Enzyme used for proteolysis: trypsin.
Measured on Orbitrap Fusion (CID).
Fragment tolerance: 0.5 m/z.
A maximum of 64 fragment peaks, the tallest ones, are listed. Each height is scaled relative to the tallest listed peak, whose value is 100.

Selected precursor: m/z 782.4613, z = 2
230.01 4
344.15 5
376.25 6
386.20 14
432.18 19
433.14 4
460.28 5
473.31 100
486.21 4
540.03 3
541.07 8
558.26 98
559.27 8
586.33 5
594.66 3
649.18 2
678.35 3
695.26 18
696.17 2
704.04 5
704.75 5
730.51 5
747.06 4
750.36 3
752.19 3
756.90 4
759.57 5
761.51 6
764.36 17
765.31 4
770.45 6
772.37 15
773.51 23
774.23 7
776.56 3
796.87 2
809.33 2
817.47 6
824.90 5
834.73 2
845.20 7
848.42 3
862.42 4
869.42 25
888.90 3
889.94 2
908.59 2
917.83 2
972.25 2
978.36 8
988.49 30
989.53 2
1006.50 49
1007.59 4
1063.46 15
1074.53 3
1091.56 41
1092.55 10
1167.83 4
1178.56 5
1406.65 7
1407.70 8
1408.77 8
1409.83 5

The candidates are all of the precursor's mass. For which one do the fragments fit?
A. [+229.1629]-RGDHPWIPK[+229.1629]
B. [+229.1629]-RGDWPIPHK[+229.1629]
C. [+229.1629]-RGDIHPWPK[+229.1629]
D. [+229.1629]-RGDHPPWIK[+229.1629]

A, peptide [+229.1629]-RGDHPWIPK[+229.1629]. Totals of matched b and y ions: 13 for A, 6 for B, 9 for C and 10 for D.

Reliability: confident
Assignments:
- y1, 376.25
- b1, 386.20
- y2, 473.31
- b3-NH3, 541.07
- b3, 558.26
- b3 13C, 559.27
- y3, 586.33
- b4-NH3, 678.35
- b4, 695.26
- b4 13C, 696.17
- a5, 764.36
- y4, 772.37
- parent-H2O 2+, 773.51
- y5, 869.42
- b6, 978.36
- y6-H2O, 988.49
- y6, 1006.50
- y6 13C, 1007.59
- a7, 1063.46
- b7-NH3, 1074.53
- b7, 1091.56
- b7 13C, 1092.55
- y8, 1178.56